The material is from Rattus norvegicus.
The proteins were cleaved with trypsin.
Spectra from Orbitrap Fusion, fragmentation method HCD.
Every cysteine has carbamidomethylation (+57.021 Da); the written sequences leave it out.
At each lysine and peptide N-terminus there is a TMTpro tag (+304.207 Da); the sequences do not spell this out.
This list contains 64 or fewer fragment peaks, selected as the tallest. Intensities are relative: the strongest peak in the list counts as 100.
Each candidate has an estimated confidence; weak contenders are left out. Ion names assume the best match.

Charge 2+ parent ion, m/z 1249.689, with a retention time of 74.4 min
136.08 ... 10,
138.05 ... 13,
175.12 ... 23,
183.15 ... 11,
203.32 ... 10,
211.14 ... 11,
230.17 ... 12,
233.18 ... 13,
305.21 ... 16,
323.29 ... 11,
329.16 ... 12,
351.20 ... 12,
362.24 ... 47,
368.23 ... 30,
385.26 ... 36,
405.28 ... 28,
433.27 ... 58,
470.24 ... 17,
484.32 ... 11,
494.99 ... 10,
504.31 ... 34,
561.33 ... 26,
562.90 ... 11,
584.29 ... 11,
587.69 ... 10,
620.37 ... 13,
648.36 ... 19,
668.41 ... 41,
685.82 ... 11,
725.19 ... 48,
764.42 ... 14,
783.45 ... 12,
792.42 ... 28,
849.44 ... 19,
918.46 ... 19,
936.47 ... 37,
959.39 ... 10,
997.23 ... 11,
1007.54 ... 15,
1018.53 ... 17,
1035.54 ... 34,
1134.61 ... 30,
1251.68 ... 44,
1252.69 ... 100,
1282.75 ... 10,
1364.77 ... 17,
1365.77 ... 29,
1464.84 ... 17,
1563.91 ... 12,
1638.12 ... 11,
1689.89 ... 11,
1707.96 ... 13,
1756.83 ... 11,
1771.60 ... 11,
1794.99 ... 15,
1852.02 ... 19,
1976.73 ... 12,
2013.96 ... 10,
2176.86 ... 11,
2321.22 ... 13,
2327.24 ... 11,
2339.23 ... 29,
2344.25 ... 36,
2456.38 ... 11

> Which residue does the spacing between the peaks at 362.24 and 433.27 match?
The residue mass of alanine (A) is 71.04, which matches the gap of 71.03.

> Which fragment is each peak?
y1 175.12, LP-CO internal 183.15, LP internal 211.14, cleaved tag 305.21, b1 362.24, y3-NH3 368.23, y3 385.26, a2 405.28, b2 433.27, PAGMI internal 470.24, y4 484.32, b3 504.31, b4 561.33, PAGMIN internal 584.29, a5 620.37, b5 648.36, y6 668.41, a7 764.42, b7 792.42, b8 849.44, b9-H2O 918.46, b9 936.47, a10 1007.54, b10 1035.54, b11 1134.61, y12 1251.68, y13 1364.77, y13 13C 1365.77

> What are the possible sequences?
GAAGSGSGSVVLPAGMINPSVPIR
Estimated confidence: 99%

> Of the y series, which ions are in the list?
y1, y3, y4, y6, y12 and y13.